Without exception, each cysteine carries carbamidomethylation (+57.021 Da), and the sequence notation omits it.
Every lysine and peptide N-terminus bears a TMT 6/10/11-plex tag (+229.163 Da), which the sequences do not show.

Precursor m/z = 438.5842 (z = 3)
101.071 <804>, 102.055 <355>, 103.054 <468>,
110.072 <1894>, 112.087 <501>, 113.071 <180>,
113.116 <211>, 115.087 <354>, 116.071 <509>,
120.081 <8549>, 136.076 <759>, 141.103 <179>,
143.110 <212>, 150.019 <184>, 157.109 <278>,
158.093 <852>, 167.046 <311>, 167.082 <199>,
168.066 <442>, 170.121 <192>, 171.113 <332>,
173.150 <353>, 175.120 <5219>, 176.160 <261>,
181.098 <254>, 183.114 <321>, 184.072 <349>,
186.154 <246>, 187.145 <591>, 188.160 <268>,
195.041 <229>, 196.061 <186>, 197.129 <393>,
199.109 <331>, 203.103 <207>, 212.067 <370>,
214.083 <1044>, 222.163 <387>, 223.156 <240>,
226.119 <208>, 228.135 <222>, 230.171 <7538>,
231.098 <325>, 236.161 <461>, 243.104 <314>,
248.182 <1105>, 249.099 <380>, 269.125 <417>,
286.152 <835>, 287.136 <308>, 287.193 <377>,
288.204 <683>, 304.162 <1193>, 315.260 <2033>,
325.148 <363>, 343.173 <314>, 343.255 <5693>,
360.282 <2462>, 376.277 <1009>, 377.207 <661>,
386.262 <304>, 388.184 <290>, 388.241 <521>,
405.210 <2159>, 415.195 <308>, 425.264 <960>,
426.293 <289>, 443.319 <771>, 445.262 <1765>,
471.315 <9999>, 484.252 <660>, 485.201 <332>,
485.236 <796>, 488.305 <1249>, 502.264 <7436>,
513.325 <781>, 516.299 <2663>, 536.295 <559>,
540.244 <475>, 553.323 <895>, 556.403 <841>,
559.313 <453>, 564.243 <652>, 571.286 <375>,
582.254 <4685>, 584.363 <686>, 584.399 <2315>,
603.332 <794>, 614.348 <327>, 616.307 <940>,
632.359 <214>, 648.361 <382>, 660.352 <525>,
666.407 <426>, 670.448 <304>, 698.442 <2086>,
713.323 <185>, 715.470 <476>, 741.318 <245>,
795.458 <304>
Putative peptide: IQLNNPTER, 0.99
Calculated mass: 1312.7302 Da
Precursor mass error: +0.4 ppm
Matched intensity: 53%
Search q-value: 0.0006
Source protein: Uncharacterized protein KIAA2013 (KIAA2013, Q8IYS2)
Species: Homo sapiens
Measured neutral mass: 1312.731 Da
Residues whose order the peaks leave open: none
Matched peaks:
101.071,imm(Q)
102.055,imm(E)
112.087,imm(R-NH3)
157.109,y1-H2O
158.093,y1-NH3
171.113,internal PT-CO
175.120,y1
181.098,internal PT-H2O
199.109,internal PT
203.103,internal TE-CO
228.135,internal LN
230.171,whole tag
231.098,internal TE
286.152,y2-H2O
287.136,y2-NH3
304.162,y2
315.260,a1
343.255,b1
388.184,y3-NH3
405.210,y3
443.319,a2
471.315,b2
484.252,y4-H2O
485.236,y4-NH3
502.264,y4
556.403,a3
584.399,b3
616.307,y5
670.448,a4
698.442,b4
713.323,y6-NH3
795.458,b5-NH3

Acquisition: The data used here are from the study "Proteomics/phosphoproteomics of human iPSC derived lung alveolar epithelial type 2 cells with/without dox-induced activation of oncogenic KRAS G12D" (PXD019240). Taxon: Homo sapiens. The sample: strain: iPSC line with NKX2-1 GFP and SFTPC tdTomato reporters; material: iPSC-derived alveolar epithelial type 2 cells; genotype: doxycycline-inducible KRAS G12D in AAVS1; extract: whole proteome; tmt mix: doxycycline vs vehicle. The protease here was trypsin. For these measurements the instrument was Q Exactive HF-X. Multiply charged fragments may be listed at their singly charged m/z, since the data were charge-deconvoluted.